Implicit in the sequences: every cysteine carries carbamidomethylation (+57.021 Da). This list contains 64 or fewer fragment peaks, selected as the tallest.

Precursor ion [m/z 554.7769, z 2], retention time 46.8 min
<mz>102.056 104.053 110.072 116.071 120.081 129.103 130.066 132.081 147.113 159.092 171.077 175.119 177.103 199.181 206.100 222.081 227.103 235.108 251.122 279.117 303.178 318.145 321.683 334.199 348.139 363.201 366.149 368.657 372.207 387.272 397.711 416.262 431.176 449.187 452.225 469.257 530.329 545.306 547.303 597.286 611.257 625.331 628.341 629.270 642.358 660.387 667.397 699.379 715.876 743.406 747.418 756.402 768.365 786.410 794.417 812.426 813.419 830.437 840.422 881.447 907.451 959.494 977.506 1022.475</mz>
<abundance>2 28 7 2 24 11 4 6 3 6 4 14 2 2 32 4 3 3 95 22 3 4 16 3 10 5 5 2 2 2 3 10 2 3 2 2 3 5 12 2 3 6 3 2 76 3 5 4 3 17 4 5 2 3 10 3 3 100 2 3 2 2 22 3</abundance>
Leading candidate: MFSTPELQR (confidence 99%)
Modifications: none
Formula: C48H77N13O15S
Precursor error: +0.9 ppm
Source protein: Ubiquitin-protein ligase E3B (UBE3B, Q7Z3V4)
Protein positions: 914-922
Explained peaks: 102.056 immonium E, 104.053 immonium M, 120.081 immonium F, 175.119 y1, 227.103 int(PE), 235.108 int(FS), 251.122 a2, 279.117 b2, 303.178 y2, 321.683 y5++, 348.139 b3-H2O, 363.201 y6-H2O++, 366.149 b3, 372.207 y6++, 416.262 y3, 449.187 b4-H2O, 545.306 y4, 625.331 y5-NH3, 642.358 y5, 743.406 y6, 812.426 y7-H2O, 813.419 y7-NH3, 830.437 y7, 959.494 y8-H2O, 977.506 y8

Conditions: Material from Homo sapiens was analysed. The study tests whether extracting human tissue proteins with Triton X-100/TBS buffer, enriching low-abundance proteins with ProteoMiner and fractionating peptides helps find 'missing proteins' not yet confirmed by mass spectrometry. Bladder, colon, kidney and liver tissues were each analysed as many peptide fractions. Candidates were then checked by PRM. The sample: material: kidney tissue; method: LC-MS/MS, Q Exactive HF. The enzyme used for digestion was trypsin. Fragmentation: HCD.